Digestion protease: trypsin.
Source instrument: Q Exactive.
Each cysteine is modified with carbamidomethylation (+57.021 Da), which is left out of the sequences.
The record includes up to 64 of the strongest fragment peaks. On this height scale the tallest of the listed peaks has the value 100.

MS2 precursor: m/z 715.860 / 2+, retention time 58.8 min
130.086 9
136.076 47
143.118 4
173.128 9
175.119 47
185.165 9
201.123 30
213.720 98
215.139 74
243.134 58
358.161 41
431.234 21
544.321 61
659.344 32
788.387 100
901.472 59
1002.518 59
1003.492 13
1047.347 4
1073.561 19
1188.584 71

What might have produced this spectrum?
LEN(deam)ATLEDLGQAR
Confidence in the match: firm, 99%

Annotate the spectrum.
- y1, 175.119
- y4, 431.234
- y5, 544.321
- y6, 659.344
- y7, 788.387
- y8, 901.472
- y9, 1002.518
- y10, 1073.561
- y11, 1188.584
- b2, 243.134
- b3, 358.161
- a2, 215.139

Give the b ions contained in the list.
b2 and b3.

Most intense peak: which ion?
Identity of m/z 788.387: y7 - the last 7 residues (EDLGQAR), charge 1+.

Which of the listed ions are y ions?
y1, y4, y5, y6, y7, y8, y9, y10 and y11.

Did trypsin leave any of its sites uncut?
No missed cleavages.